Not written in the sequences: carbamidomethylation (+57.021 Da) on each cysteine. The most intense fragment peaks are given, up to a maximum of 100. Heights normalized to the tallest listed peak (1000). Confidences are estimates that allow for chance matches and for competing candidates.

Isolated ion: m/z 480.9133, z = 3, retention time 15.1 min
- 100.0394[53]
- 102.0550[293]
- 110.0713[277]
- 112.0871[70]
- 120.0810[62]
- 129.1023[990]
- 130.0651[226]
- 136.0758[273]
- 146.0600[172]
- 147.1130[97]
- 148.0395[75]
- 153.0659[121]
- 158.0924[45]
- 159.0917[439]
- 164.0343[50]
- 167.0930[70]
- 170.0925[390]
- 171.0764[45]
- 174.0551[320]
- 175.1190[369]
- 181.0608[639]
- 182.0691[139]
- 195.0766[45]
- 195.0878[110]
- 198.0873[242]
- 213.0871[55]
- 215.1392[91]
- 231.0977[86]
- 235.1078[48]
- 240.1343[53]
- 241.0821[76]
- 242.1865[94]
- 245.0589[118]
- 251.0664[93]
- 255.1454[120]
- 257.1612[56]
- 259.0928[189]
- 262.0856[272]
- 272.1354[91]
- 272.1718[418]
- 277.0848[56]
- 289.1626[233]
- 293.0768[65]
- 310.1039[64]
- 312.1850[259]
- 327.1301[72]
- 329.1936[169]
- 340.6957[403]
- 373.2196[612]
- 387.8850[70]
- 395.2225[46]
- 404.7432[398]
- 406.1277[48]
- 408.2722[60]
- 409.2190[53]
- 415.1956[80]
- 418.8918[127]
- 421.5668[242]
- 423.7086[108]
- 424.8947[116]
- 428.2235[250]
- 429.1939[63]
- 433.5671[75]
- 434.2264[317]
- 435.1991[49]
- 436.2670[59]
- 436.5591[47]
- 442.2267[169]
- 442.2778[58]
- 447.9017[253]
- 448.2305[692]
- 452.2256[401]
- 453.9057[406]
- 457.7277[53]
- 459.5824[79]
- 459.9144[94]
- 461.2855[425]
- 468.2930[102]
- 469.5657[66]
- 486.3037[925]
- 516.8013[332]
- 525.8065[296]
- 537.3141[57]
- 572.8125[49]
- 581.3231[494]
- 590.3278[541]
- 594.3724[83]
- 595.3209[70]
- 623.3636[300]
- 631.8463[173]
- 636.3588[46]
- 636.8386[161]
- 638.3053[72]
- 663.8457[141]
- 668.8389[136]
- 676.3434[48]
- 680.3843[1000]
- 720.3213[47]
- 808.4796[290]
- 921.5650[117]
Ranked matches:
- NM[Oxidation]EELKGHLTPR [99%]
Elemental formula: C60H101N19O20S; Mass error: -0.7 ppm; Bond coverage: 11 of 11; Taxon: Mus musculus; Precursor neutral mass: 1439.718 Da
Matched peaks: y1+ at 175.1190, y2+ at 272.1718, y3+ at 373.2196, y4+ at 486.3037, y5+ at 623.3636, y5++ at 312.1850, y6+ at 680.3843, y6++ at 340.6957, y7+ at 808.4796, y7++ at 404.7432, y8+ at 921.5650, y8++ at 461.2855, y9++ at 525.8065, y10++ at 590.3278, y11++ at 663.8457, b2+ at 262.0856, y1-NH3+ at 158.0924, y2-NH3+ at 255.1454, y4-H2O+ at 468.2930, y9-H2O++ at 516.8013, y10-H2O++ at 581.3231, y11-CH4SO++ at 631.8463, b2-CH4SO+ at 198.0873, b2-NH3+ at 245.0589, b3-CH4SO+ at 327.1301, p-CH4SO+++ at 459.5824, GH-CO internal at 167.0930, GH internal at 195.0878, LT internal at 215.1392, EE-CO internal at 231.0977, EE-H2O internal at 241.0821, LK internal at 242.1865, EE internal at 259.0928, M[Oxidation]E internal at 277.0848, M[Oxidation]EE internal at 406.1277, GHLT internal at 409.2190, LKGH internal at 436.2670, immonium E at 102.0550, immonium H at 110.0713, immonium R-NH3 at 112.0871, p-CH4SO+++ iso1 at 459.9144

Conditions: Sample from Mus musculus. Sample conditions: material: blood plasma. Digestion of the proteins employed trypsin. How were the ions fragmented? By HCD.